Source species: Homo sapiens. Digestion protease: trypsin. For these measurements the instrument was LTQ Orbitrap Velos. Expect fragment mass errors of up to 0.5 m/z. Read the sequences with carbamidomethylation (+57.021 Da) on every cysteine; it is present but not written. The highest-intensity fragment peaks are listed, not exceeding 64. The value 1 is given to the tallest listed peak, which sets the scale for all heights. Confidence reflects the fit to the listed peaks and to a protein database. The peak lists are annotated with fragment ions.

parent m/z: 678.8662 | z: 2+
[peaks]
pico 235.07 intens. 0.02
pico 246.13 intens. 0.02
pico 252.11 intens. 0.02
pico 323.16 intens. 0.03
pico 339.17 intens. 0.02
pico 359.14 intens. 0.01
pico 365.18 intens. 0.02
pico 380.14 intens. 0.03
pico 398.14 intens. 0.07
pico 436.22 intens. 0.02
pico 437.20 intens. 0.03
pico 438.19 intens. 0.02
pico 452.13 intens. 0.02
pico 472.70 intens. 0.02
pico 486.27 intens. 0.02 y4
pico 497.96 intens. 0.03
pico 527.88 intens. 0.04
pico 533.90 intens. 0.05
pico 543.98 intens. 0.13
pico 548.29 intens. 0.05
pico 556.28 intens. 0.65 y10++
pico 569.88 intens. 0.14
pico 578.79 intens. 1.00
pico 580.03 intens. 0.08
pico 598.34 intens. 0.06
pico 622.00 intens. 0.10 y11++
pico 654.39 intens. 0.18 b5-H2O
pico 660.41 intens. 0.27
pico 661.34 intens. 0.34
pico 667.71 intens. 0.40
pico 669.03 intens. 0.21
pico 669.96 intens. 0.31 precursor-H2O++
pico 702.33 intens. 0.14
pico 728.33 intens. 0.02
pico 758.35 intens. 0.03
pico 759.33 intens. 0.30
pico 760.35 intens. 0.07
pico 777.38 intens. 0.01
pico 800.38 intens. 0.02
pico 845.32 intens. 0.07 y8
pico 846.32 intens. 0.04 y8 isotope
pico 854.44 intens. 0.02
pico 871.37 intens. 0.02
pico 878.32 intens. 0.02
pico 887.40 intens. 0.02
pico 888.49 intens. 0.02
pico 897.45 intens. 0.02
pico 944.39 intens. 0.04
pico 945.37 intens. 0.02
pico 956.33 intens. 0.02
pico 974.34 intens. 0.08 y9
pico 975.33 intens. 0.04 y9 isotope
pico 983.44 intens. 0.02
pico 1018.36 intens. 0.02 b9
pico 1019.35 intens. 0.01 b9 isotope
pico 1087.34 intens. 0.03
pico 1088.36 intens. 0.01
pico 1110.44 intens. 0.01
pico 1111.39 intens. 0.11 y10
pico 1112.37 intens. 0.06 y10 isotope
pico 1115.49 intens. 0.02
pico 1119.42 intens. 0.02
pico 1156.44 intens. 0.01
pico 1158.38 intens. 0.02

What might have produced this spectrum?
LK[Label:2H(4)]HECGAAFTSK[Label:2H(4)]
ID confidence: 0.90

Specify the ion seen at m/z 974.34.
You are looking at y9 at m/z 974.34, which corresponds to the last 9 residues (ECGAAFTSK), charge 1+.

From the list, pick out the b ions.
b9.

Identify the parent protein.
Cullin-4A (CUL4A, Q13619), residues 479 to 490 (not unique: other genes encoding it, 1).